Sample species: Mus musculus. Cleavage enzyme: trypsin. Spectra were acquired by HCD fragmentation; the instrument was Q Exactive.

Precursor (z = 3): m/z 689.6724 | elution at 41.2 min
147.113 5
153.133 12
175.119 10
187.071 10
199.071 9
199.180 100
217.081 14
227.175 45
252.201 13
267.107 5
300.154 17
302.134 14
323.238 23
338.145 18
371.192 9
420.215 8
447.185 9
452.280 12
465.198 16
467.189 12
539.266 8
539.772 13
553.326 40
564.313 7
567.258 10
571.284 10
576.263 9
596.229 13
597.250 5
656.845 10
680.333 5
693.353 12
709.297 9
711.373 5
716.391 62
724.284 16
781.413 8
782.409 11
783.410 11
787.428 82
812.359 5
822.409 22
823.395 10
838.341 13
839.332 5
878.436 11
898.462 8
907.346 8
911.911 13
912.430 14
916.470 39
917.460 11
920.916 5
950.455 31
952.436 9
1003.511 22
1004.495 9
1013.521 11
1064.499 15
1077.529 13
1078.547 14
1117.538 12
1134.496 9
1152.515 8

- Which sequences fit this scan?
  * LLEAHEEQNSEAYTEAVK[Label:13C(6)] - 0.99

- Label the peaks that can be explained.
  153.13: y1
199.07: internal SE-H2O
199.18: a2
217.08: internal SE
227.18: b2
252.20: y2
267.11: internal HE
300.15: internal EAV
302.13: internal TEA
323.24: y3
338.15: internal EAH
452.28: y4
465.20: internal EAYT
467.19: internal EAHE
553.33: y5
564.31: b5
567.26: b10-H2O++
576.26: b10++
693.35: b6
716.39: y6
787.43: y7
812.36: y14-NH3++
898.46: y8-H2O
911.91: y16-H2O++
916.47: y8
920.92: y16++
950.46: b8
1003.51: y9
1064.50: b9
1117.54: y10
1134.50: b10-NH3

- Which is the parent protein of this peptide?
  Beta-soluble NSF attachment protein (Napb, P28663), residues 247 to 264.

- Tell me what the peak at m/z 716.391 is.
  m/z 716.391 is labelled y6, which refers to the last 6 residues (YTEAVK), charge 1+.

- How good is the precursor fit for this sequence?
  The calculated m/z is 689.6706, so the error is +2.6 ppm.

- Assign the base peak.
  The ion at m/z 199.180 is a2, corresponding to the first 2 residues (LL), charge 1+, minus CO.